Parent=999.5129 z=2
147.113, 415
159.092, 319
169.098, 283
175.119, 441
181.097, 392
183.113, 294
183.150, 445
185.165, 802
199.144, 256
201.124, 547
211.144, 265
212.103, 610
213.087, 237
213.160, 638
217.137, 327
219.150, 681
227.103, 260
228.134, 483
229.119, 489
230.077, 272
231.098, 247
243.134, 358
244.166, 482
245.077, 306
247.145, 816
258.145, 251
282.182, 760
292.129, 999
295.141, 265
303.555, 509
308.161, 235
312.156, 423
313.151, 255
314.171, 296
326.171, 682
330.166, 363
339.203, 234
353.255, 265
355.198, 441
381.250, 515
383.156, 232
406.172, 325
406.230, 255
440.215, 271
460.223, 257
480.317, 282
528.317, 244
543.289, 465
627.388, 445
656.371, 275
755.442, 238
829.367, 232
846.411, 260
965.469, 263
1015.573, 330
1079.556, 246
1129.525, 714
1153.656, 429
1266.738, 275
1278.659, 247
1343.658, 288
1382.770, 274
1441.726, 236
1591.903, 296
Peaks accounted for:
y1	175.119
y8	965.469
y11	1278.659
y12	1441.726
b2	228.134
First choice: INSELYSIIAEAEQVYR (low)

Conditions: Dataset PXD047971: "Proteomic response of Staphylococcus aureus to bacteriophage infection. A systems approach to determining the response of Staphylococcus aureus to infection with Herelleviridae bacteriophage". Species: Staphylococcus aureus. The digestion used trypsin. For these measurements the instrument was Q Exactive HF.